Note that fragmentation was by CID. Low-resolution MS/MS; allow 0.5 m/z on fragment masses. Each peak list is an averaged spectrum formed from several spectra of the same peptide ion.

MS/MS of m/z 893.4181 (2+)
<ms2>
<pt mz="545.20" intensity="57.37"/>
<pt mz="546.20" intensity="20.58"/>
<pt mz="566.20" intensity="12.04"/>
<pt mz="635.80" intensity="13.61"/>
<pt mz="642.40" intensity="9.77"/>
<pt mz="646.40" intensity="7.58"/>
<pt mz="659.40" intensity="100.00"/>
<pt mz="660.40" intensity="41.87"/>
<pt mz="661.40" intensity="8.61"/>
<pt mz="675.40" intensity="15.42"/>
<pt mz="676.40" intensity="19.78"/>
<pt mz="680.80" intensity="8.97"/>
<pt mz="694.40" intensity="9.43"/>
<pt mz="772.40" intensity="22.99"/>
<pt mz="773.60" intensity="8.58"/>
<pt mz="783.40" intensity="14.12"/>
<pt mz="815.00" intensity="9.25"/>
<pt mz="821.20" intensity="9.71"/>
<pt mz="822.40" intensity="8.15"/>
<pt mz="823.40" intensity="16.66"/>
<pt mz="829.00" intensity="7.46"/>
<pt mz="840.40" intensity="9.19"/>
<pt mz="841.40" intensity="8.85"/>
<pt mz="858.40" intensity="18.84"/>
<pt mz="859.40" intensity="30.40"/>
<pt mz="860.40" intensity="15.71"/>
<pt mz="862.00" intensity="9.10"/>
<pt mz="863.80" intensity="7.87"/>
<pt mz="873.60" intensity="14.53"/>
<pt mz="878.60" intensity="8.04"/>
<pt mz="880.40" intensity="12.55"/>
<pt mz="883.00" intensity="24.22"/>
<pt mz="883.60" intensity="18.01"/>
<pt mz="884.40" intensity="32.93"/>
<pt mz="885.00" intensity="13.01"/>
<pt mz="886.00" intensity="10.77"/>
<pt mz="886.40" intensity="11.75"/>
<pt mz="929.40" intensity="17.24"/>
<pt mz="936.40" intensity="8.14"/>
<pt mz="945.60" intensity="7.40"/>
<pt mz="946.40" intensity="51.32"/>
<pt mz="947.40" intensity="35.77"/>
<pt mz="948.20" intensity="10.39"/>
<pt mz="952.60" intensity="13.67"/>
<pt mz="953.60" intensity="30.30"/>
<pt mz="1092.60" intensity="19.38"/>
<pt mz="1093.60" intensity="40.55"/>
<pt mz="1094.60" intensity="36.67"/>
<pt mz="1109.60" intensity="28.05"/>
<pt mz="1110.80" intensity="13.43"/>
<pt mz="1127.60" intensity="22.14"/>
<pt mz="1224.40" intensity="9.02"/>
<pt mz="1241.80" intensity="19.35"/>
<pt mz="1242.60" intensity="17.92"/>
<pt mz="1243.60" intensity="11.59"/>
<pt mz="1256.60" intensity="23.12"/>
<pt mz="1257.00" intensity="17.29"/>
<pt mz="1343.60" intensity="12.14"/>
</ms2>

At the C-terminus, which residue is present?
It is lysine (K).

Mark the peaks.
545.20	y5
659.40	y6
772.40	y7
859.40	y8
946.40	y9
1093.60	y10
1256.60	y11
1343.60	y12
840.40	b8
1127.60	b11
1241.80	b12
642.40	y6-NH3
675.40	b7-H2O
676.40	b7-NH3
823.40	b8-NH3
1109.60	b11-H2O
884.40	parent-H2O²⁺
546.20	y5+i
660.40	y6+i
773.60	y7+i
860.40	y8+i
947.40	y9+i

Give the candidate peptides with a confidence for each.
SAVNASYFSSINPEDGK
Posterior probability: 99%
Close rivals: none

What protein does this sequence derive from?
Ester hydrolase C11orf54 homolog (zgc:85789, Q6NWE0), residues 127 to 143.

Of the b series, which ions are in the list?
b8, b11 and b12.

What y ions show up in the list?
y5, y6, y7, y8, y9, y10, y11 and y12.